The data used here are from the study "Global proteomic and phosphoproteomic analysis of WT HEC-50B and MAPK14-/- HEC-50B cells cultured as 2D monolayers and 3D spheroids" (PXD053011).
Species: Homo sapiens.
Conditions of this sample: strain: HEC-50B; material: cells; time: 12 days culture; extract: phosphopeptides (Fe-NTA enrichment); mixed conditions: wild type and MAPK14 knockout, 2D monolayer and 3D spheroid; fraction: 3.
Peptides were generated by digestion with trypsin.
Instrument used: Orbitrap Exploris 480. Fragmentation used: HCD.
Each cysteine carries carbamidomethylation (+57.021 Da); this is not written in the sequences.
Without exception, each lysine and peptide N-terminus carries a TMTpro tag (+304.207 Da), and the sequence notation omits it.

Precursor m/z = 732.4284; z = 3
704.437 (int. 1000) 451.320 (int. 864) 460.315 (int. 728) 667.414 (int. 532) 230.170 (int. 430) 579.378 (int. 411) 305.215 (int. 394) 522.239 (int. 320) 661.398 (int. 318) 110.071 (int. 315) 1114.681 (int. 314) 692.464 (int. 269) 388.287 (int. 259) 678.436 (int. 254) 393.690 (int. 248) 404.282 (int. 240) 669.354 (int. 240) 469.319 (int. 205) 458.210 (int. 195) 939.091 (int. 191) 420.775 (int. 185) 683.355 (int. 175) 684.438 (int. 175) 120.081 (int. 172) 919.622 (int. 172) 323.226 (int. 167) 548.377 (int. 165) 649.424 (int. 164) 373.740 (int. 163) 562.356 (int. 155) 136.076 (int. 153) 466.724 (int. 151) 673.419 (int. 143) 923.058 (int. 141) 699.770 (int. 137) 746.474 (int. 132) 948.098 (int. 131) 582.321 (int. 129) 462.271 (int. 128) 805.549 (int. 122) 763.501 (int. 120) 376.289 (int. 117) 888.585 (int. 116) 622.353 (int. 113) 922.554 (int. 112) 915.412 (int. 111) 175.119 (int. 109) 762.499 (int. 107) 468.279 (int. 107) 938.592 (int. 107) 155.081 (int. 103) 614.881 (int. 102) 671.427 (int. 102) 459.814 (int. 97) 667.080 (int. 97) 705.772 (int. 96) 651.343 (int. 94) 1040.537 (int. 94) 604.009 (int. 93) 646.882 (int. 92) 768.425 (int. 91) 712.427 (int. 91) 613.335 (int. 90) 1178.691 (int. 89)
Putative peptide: VKT(+79.97)PEM(+15.99)IIQK (confidence 99%)
Modified residues: phosphorylation on T3 and oxidation on M6 | Chemical formula: C77[13C]21H171N16[15N]6O28PS | Precursor error: +0.7 ppm | Matched intensity: 34% | From protein: Neuroblast differentiation-associated protein AHNAK (AHNAK, Q09666) | Protein positions: 488-497 | Neutral mass: 2194.263 Da | Residues whose order the peaks leave open: K2-T3, P4-E5
Assigned peaks:
451.320: y(1)
579.378: y(2)
692.464: y(3)
805.549: y(4)
1178.691: y(7)
404.282: b(1)
622.353: b(5)++
562.356: y(2)-NH3
888.585: y(5)-CH4SO
468.279: y(5)-NH3++
1114.681: y(7)-CH4SO
919.622: b(3)-H3PO4
460.315: b(3)-H3PO4++
646.882: b(6)-H3PO4++
376.289: a(1)
699.770: prec-H3PO4+++
305.215: whole tag